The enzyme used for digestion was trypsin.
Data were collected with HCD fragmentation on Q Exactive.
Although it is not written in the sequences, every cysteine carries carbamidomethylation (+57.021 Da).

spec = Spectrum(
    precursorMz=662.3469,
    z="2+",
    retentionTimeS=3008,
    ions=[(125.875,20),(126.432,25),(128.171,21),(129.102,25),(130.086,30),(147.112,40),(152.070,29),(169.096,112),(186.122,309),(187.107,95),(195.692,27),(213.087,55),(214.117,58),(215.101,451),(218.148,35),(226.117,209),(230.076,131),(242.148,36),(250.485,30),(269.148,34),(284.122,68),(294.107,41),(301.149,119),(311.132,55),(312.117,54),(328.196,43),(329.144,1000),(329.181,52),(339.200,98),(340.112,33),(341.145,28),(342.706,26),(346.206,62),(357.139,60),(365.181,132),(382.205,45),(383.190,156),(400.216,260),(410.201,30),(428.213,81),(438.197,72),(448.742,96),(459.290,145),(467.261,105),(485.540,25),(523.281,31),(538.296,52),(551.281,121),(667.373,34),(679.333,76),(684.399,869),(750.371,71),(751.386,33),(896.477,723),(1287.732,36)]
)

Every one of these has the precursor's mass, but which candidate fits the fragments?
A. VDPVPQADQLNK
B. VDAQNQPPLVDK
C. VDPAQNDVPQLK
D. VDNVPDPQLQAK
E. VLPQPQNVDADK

D

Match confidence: secure
Identified fragments:
b3: 329.144
y6: 684.399
y8: 896.477
b2: 215.101
internal NV-CO: 186.122
y7 2+: 400.216
internal PQ: 226.117
y4: 459.290
internal DN: 230.076
internal PDPQL: 551.281
a3: 301.149
internal PQLQ: 467.261
internal PQL: 339.200
y8 2+: 448.742
a2: 187.107
b4: 428.213
internal PDPQLQ: 679.333
internal PDPQ: 438.197
y3: 346.206
internal NV: 214.117
internal PD: 213.087
b3-H2O: 311.132
b3-NH3: 312.117
y3-NH3: 329.181
internal PQLQA: 538.296
y3-H2O: 328.196
y1: 147.112
internal QL: 242.148
y2: 218.148
y6-NH3: 667.373
y1-NH3: 130.086
b4-H2O: 410.201
internal DPQ: 341.145
y6 2+: 342.706
y1-H2O: 129.102